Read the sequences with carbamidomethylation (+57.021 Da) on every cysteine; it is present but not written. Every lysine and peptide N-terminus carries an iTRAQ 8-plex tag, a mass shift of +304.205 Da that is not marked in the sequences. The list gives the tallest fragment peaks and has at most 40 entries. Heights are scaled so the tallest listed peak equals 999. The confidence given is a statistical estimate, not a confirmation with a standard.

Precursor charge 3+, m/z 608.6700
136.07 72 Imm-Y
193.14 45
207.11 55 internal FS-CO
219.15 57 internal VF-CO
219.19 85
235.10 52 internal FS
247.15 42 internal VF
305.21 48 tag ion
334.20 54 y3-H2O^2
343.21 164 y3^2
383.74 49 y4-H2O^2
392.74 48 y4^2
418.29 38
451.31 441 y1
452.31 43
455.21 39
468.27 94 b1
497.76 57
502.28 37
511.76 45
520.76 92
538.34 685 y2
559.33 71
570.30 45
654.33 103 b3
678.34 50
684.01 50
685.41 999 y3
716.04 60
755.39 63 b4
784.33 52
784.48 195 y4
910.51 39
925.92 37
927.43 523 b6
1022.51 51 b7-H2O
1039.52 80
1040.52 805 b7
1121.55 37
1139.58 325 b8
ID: YGETN[+0.9840]GLVFSK [confident, 98%]
Modifications: deamidation on N5; Precursor error: -2.4 ppm; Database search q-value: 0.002; Protein's organism: Phaeodactylum tricornutum; Precursor neutral mass: 1822.988 Da; Order taken from the database: G2-E3, N5-G6

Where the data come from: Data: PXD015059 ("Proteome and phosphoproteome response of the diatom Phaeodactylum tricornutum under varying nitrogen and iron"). The sample originates from Phaeodactylum tricornutum. The sample: material: cells. The digestion used trypsin. Acquisition was done on LTQ Orbitrap Velos.